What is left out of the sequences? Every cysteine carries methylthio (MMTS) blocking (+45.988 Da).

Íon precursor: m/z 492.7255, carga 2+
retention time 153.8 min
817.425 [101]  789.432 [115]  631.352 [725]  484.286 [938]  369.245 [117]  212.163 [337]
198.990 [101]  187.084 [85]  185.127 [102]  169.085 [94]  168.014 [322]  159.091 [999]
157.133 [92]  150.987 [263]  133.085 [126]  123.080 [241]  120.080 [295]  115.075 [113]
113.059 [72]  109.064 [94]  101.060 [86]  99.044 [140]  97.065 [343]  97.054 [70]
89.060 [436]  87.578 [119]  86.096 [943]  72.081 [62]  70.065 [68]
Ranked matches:
1. RVLDFWC [0.85]
Modified residues: only the fixed ones; Elemental formula: C45H65N11O10S2; Precursor mass error: +0.7 ppm; Matched intensity: 58%; Bonds covered: 3 of 6; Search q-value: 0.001; From protein: High-affinity glutamine permease (GNP1, P48813); Residues: 657-663; Taxon: Saccharomyces cerevisiae; Neutral mass: 983.436 Da; Order not shown by the fragments: R1-D4
Fragment annotation: 72.081 (imm(V)) | 86.096 (imm(L/I)) | 120.080 (imm(F)) | 159.091 (imm(W)) | 168.014 (y1) | 484.286 (b4) | 631.352 (b5) | 817.425 (b6)

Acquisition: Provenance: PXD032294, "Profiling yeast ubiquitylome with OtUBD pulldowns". Sample: Saccharomyces cerevisiae. Sample conditions: material: whole cell lysate, affinity pulldown eluate; medium: YPD; time: mid-exponential phase. Digestion enzyme: trypsin. Measured on Q Exactive.